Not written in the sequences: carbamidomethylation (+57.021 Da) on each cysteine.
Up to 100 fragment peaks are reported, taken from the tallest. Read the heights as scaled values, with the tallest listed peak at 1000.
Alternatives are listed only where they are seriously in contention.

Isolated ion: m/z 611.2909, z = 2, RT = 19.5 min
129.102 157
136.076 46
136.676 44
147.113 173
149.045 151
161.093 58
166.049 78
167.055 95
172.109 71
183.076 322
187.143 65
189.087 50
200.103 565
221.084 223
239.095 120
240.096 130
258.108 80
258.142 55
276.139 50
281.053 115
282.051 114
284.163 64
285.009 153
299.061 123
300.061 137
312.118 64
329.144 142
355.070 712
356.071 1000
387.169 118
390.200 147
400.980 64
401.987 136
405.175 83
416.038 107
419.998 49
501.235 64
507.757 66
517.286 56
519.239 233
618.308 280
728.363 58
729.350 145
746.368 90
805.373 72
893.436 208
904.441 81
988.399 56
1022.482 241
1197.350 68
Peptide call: AQEFQVENEK, 99%
Modifications: none; Elemental formula: C52H80N14O20; Monoisotopic mass: 1220.5673 Da; Share of listed intensity explained: 41%; Cleavages seen: 7 of 9; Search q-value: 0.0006; Precursor neutral mass: 1220.567 Da; Residues whose order the peaks leave open: A1-Q2, N8-E9
Matched peaks:
129.102  y1-H2O
147.113  y1
172.109  a2
183.076  b2-NH3
200.103  b2
258.142  y2-H2O
312.118  b3-NH3
329.144  b3
390.200  y3
405.175  int(QEF)
501.235  y4-H2O
519.239  y4
618.308  y5
728.363  y6-H2O
729.350  y6-NH3
746.368  y6
893.436  y7
1022.482  y8

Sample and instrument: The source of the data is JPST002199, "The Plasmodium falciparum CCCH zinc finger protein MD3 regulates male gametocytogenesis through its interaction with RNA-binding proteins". The study asks how the CCCH zinc finger protein MD3 controls male gametocyte development in Plasmodium falciparum. Proximity labelling (BioID) of MD3 in gametocytes, followed by mass spectrometry of the biotinylated proteins, was used to map its interaction network. Sample details: organism: Plasmodium falciparum. Digested with trypsin. Fragmentation | HCD.